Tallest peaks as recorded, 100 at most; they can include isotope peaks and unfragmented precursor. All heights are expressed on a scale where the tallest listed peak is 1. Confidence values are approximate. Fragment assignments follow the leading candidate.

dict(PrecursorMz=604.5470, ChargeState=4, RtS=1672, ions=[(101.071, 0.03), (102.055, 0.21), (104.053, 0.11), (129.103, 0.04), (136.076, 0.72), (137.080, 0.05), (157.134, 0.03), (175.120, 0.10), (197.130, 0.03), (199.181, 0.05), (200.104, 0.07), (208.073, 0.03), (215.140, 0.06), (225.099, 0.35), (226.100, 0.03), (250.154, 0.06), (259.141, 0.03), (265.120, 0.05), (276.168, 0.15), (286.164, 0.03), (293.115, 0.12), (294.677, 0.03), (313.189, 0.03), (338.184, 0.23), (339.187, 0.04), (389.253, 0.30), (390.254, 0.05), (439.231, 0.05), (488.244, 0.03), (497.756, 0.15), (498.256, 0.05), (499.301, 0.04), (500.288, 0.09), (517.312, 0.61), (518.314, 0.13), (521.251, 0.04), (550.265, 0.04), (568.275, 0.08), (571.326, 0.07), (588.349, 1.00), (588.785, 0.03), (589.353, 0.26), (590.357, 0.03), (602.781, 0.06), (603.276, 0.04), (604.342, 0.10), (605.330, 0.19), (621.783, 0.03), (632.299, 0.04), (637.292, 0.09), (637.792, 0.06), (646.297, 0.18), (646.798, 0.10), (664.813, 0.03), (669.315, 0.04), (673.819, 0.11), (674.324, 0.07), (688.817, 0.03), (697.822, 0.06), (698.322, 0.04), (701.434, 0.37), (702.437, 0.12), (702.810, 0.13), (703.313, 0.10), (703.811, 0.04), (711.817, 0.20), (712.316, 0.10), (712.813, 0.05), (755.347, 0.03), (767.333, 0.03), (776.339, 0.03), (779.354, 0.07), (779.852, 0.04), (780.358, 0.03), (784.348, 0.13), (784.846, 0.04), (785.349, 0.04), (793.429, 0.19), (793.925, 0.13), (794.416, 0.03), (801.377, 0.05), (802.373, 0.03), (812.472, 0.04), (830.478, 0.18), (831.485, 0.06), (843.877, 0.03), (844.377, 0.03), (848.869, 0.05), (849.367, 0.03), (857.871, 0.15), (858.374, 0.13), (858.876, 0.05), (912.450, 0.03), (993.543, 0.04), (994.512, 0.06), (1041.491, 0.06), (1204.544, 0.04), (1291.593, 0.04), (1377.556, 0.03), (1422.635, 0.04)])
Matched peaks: Q immonium (101.071) | E immonium (102.055) | M immonium (104.053) | Y immonium (136.076) | Y immonium+i (137.080) | y1 (175.120) | int IT-H2O (197.130) | int AQ (200.104) | int IT (215.140) | b2 (225.099) | b2+i (226.100) | y4-H2O(2+) (250.154) | y2-NH3 (259.141) | int EY-CO (265.120) | y2 (276.168) | y5-NH3(2+) (286.164) | int EY (293.115) | y5(2+) (294.677) | int IAQ (313.189) | b3 (338.184) | b3+i (339.187) | y3 (389.253) | y3+i (390.254) | b4 (439.231) | y4-H2O (499.301) | y4-NH3 (500.288) | y4 (517.312) | y4+i (518.314) | b9(2+) (521.251) | b5-H2O (550.265) | b5 (568.275) | y5-NH3 (571.326) | y5 (588.349) | y5+i (589.353) | y5+2i (590.357) | b10(2+) (602.781) | b11-H2O(2+) (637.292) | b11-H2O(2+)+i (637.792) | b11(2+) (646.297) | b11(2+)+i (646.798) | y6 (701.434) | y6+i (702.437) | b12-H2O(2+) (702.810) | b12-H2O(2+)+i (703.313) | b12-H2O(2+)+2i (703.811) | b12(2+) (711.817) | b12(2+)+i (712.316) | b12(2+)+2i (712.813) | b7 (784.348) | b7+i (785.349) | y7-H2O (812.472) | y7 (830.478) | y7+i (831.485) | b14-H2O(2+) (848.869) | b14-H2O(2+)+i (849.367) | b14(2+) (857.871) | b14(2+)+i (858.374) | b14(2+)+2i (858.876) | b8 (912.450) | y8 (993.543) | b9 (1041.491) | b10 (1204.544) | b11 (1291.593) | b12 (1422.635)
Possible sequences:
- SHITETDKEYSMYEIAQITR (0.99)
Modifications: none
Monoisotopic mass: 2414.1424 Da
Precursor mass error: +6.8 ppm
Intensity explained: 80%
Bonds covered: 17 of 19
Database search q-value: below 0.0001
From protein: Tungsten containing formylmethanofuran dehydrogenase, subunit A (fwdA, Q6LXU8)
Taxon: Methanococcus maripaludis
Observed mass: 2414.159 Da
Order not shown by the fragments: S1-H2, T6-D7

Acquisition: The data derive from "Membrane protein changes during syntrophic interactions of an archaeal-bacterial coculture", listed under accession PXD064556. The study covers Nitratidesulfovibrio vulgaris str. Hildenborough and Methanococcus maripaludis S2. Sample details: material: whole cells; medium: CCMA medium, anaerobic, 37 °C; time: stationary phase. Proteins were proteolysed with trypsin. Tandem mass spectra were obtained on Orbitrap Exploris 480 by means of HCD fragmentation.